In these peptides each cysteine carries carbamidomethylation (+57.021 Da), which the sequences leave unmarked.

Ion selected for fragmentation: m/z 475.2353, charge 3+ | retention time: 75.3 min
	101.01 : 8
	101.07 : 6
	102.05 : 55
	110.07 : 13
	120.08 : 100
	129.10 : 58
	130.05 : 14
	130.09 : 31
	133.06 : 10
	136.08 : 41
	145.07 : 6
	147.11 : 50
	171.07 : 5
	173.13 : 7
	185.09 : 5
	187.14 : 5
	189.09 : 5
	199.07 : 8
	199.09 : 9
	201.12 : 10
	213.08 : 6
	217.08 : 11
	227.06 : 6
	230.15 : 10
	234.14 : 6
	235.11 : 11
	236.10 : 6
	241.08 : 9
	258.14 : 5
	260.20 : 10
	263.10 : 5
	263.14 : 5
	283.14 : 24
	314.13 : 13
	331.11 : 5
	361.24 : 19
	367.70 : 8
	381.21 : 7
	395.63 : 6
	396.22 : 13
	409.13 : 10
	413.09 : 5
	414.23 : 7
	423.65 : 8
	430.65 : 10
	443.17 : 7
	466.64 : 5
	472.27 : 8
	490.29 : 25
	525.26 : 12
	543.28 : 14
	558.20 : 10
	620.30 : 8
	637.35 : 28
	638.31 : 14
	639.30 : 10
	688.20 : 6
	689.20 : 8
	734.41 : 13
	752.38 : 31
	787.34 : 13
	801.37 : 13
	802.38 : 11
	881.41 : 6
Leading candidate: KTPSEEDFETIK
Conf.: 99%
Also possible: none in contention
Monoisotopic mass: 1422.6878 Da | Matched intensity: 62% | Bond coverage: 9 of 11 | Protein match: Microtubule-associated serine/threonine-protein kinase 2 (MAST2, Q6P0Q8) | Organism: Homo sapiens
Ions assigned: 147.11 is y1 +K, 260.20 is y2 +I, 361.24 is y3 +T, 490.29 is y4 +E, 637.35 is y5 +F, 752.38 is y6 +D, 230.15 is b2 +KT, 414.23 is b4 +PS, 543.28 is b5 +E, 787.34 is b7 +ED, 639.30 is b11++, 129.10 is y1-H2O, 130.09 is y1-NH3, 472.27 is y4-H2O, 396.22 is b4-H2O, 525.26 is b5-H2O, 263.14 is b5-H2O++, 185.09 is int(PS), 189.09 is int(SE-CO), 199.07 is int(SE-H2O), 217.08 is int(SE), 235.11 is int(DF-CO), 263.10 is int(DF), 314.13 is int(PSE), 558.20 is int(PSEED), 102.05 is E immonium, 120.08 is F immonium

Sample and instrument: The sample was sourced from Homo sapiens. The sample: material: colorectal tissue, microdissected cells (FFPE); clinical group: adenoma. Proteolysis was carried out with trypsin. Acquired with HCD fragmentation.